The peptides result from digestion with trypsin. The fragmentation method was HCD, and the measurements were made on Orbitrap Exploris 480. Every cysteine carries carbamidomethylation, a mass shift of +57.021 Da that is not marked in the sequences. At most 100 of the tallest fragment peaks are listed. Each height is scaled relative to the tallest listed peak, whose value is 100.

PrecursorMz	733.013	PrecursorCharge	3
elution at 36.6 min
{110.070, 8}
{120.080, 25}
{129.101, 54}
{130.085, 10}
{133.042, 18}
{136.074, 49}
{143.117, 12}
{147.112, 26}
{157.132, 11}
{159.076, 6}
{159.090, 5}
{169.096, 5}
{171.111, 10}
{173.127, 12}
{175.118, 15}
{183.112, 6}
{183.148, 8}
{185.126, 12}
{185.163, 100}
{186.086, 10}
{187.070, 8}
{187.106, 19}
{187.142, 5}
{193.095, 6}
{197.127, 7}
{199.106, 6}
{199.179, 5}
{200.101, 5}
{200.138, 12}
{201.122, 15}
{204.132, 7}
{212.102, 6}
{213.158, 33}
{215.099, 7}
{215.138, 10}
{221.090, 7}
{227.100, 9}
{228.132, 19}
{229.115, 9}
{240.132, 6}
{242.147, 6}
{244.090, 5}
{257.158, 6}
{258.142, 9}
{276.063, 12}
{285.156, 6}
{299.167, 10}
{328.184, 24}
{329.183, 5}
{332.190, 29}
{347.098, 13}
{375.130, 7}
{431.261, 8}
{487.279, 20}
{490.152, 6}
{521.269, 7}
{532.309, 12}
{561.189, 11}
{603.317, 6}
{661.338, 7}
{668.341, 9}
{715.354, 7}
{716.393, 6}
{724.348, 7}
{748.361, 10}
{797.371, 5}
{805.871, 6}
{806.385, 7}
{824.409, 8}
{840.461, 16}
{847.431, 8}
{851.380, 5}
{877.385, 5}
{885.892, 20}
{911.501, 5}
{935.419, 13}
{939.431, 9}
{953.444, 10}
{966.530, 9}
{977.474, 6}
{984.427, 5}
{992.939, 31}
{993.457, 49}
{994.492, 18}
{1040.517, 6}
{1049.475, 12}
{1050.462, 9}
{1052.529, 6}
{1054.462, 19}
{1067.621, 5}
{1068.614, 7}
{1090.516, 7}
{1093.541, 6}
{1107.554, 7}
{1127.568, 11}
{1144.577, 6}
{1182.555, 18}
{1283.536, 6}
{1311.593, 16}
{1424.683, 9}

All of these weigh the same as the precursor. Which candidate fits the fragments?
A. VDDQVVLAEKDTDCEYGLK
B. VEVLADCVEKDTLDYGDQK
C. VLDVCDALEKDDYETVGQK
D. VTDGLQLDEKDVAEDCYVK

Option C. Matching the b and y ions to the spectrum gives 4 for A, 9 for B, 19 for C and 3 for D.

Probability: 99%
Peak labels: 129.101 y1-H2O, 130.085 y1-NH3, 133.042 imm(C(cam)), 136.074 imm(Y), 147.112 y1, 157.132 int(AL-CO), 159.076 int(DA-CO), 173.127 int(TV-CO), 183.112 int(TV-H2O), 185.126 int(AL), 185.163 a2, 186.086 int(GQ), 187.070 int(DA), 187.106 int(DV-CO), 201.122 int(TV), 213.158 b2, 215.099 int(DV), 229.115 int(LD), 257.158 y2-H2O, 258.142 y2-NH3, 276.063 int(CD), 285.156 int(VGQ), 328.184 b3, 332.190 y3, 347.098 int(CDA), 375.130 int(DVC), 431.261 y4, 532.309 y5, 661.338 y6, 748.361 y13²⁺, 797.371 y14-NH3²⁺, 805.871 y14²⁺, 824.409 y7, 877.385 y15-NH3²⁺, 885.892 y15²⁺, 935.419 y16²⁺, 939.431 y8, 984.427 y17-NH3²⁺, 992.939 y17²⁺, 1049.475 y18²⁺, 1054.462 y9, 1182.555 y10, 1311.593 y11, 1424.683 y12